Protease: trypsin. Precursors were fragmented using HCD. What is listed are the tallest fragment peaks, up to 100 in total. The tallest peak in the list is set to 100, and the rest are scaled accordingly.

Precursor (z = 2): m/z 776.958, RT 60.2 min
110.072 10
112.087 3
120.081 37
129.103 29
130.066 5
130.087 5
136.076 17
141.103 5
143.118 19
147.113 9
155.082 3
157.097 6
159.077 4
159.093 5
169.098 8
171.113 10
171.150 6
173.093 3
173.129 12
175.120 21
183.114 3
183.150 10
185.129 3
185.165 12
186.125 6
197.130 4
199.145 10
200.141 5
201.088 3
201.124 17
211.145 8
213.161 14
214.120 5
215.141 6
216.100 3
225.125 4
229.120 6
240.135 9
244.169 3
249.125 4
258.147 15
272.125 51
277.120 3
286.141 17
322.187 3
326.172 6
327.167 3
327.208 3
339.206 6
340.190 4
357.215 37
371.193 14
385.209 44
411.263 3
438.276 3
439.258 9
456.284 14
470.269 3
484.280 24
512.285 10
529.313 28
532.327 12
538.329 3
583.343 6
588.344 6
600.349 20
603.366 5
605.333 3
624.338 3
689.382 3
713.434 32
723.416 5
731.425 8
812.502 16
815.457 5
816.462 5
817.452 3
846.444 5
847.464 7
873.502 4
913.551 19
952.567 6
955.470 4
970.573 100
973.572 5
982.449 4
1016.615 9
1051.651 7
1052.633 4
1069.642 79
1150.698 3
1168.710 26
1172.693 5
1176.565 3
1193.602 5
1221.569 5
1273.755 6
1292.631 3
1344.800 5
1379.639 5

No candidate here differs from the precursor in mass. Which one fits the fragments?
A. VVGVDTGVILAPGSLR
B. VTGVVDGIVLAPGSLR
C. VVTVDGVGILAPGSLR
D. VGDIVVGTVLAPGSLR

D, that is, VGDIVVGTVLAPGSLR. The matched b and y ions number 6 for A, 9 for B, 5 for C and 14 for D.

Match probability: 0.95
Matched peaks: [(112.087, "imm(R-17)"), (129.103, "a2"), (141.103, "internal AP-28"), (155.082, "internal PG"), (157.097, "b2"), (159.077, "internal GT"), (169.098, "internal AP"), (171.150, "internal VV-28"), (173.129, "internal TV-28"), (175.120, "y1"), (183.114, "internal TV-18"), (185.129, "internal LA"), (185.165, "internal IV-28"), (199.145, "internal VV"), (201.124, "internal TV"), (213.161, "internal IV"), (229.120, "internal DI"), (240.135, "internal VGT-18"), (258.147, "internal VGT"), (272.125, "b3"), (286.141, "internal GDI"), (339.206, "internal LAPG"), (357.215, "a4"), (385.209, "b4"), (456.284, "a5"), (484.280, "b5"), (512.285, "y5-17"), (529.313, "y5"), (583.343, "b6"), (600.349, "y6"), (713.434, "y7"), (812.502, "y8"), (913.551, "y9"), (952.567, "y10-18"), (970.573, "y10"), (1069.642, "y11"), (1150.698, "y12-18"), (1168.710, "y12")]